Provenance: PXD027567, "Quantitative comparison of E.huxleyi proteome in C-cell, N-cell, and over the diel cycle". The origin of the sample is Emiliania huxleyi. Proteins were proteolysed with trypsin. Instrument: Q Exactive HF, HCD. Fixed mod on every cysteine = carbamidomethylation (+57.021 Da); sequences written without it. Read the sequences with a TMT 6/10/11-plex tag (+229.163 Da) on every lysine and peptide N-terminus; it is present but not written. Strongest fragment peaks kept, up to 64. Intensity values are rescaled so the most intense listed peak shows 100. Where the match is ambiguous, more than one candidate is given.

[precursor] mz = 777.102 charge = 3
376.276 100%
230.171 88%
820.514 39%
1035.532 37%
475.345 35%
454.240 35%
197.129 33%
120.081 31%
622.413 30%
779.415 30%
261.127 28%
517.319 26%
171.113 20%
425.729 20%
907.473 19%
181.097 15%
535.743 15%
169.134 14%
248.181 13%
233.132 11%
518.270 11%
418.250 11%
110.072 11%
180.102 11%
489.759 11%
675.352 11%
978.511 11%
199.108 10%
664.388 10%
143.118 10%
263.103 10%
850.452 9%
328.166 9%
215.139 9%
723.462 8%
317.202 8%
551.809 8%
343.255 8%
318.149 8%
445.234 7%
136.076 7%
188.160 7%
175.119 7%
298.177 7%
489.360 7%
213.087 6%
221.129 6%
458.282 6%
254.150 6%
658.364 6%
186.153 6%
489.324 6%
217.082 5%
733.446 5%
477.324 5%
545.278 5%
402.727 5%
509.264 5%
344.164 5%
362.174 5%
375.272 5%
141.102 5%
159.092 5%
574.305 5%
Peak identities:
120.081,imm. F
143.118,internal-GI-CO
171.113,internal-GI
181.097,internal-TP-H2O
197.129,internal-LT-H2O
199.108,internal-TP
215.139,internal-LT
230.171,cleaved tag
233.132,internal-IM[Oxidation]-CO
261.127,internal-IM[Oxidation]
263.103,internal-FD
317.202,b1
318.149,internal-GIM[Oxidation]
362.174,internal-VFD
376.276,y1
418.250,b2
475.345,y2
489.324,a3
517.319,b3
622.413,y3
664.388,b4
723.462,y4
779.415,b5
820.514,y5
850.452,b6
907.473,b7
978.511,b8
1035.532,b9
Proposed sequence: STVFDAGAGIM[Oxidation]LTPTFVK, almost certain
Formula: C101[13C]8H175N21[15N]2O30S | Calculated mass: 2328.2805 Da | Intensity explained: 68% | Cleavages seen: 14 of 17 | Peptide ends: one end was not made by the enzyme | Order not fixed by the main ion series: I10-T13